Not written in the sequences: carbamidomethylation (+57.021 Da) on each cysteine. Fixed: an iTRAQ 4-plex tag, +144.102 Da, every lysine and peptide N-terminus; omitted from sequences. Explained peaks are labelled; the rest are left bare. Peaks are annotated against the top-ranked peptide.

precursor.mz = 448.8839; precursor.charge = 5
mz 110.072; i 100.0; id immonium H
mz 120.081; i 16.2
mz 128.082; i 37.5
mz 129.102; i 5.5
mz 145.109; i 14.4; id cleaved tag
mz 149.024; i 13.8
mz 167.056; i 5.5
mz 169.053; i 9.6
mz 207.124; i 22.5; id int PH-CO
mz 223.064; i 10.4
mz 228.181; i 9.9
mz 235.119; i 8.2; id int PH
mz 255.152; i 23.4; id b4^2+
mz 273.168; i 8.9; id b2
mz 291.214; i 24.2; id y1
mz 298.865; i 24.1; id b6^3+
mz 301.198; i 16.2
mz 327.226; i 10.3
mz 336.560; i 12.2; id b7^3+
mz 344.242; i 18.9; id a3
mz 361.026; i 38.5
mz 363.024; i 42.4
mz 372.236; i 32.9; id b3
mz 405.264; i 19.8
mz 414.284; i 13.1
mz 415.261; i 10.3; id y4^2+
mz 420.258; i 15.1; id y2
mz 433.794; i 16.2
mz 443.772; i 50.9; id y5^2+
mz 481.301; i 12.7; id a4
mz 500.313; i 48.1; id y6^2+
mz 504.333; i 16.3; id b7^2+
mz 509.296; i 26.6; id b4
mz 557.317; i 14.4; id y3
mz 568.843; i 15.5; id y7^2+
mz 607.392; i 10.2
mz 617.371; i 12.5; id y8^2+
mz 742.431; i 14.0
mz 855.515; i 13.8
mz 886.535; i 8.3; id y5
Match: AGVHIKLPHLGKHEK
Confidence in the match: 99%
Lower-ranked matches: none in contention
Molecular formula: C92[13C]12H174N28[15N]4O22
Intensity explained: 63%
Bonds covered: 12 of 14
Protein: Creatine kinase B-type (Ckb, Q04447)
Observed mass: 2239.383 Da

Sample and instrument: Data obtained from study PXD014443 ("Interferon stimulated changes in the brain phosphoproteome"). Origin (species): Mus musculus. The sample: material: primary astrocytes; extract: singly phosphorylated peptides; fraction: 2. Digestion enzyme: trypsin. Run on Q Exactive.